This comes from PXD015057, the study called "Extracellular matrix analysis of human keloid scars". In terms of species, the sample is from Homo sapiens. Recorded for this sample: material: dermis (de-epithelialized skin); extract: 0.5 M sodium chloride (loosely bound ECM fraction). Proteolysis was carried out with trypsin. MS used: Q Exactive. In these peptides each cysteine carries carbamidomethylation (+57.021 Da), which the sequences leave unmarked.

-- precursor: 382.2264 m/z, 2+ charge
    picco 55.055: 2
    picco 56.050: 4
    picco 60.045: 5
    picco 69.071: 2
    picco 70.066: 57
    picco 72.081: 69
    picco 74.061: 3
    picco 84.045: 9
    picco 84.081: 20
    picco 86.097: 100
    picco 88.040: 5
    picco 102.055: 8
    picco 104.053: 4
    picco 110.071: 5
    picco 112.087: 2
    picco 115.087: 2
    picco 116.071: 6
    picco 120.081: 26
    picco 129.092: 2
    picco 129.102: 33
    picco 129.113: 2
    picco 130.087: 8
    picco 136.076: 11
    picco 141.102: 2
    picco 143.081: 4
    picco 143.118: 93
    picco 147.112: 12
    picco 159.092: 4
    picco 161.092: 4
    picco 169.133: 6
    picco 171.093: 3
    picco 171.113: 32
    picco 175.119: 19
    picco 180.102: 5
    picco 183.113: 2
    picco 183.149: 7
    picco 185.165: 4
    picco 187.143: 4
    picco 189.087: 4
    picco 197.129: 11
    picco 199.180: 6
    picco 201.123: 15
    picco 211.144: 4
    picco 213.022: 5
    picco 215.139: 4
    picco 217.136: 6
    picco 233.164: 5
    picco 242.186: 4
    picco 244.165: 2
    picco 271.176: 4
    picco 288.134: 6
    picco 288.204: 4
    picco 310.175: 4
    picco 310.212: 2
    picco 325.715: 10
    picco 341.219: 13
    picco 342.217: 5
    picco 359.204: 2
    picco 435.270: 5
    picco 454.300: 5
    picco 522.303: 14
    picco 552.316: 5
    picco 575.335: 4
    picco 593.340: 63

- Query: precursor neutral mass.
  762.438 Da, obtained as 2 × (m/z − 1.00728).

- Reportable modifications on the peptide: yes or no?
  None.

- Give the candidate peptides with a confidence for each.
  AVASFLR (0.98)

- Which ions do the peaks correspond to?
  60.045 -> immonium S, 72.081 -> immonium V, 86.097 -> immonium L/I, 112.087 -> immonium R-NH3, 120.081 -> immonium F, 129.113 -> immonium R, 143.118 -> a(2), 171.113 -> b(2), 175.119 -> y(1), 271.176 -> y(2)-NH3, 288.204 -> y(2), 435.270 -> y(3), 522.303 -> y(4), 575.335 -> y(5)-H2O, 593.340 -> y(5)

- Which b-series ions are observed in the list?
  b2.

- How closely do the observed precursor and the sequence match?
  Calculated m/z: 382.2267; error: -0.8 ppm.

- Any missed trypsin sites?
  None were missed.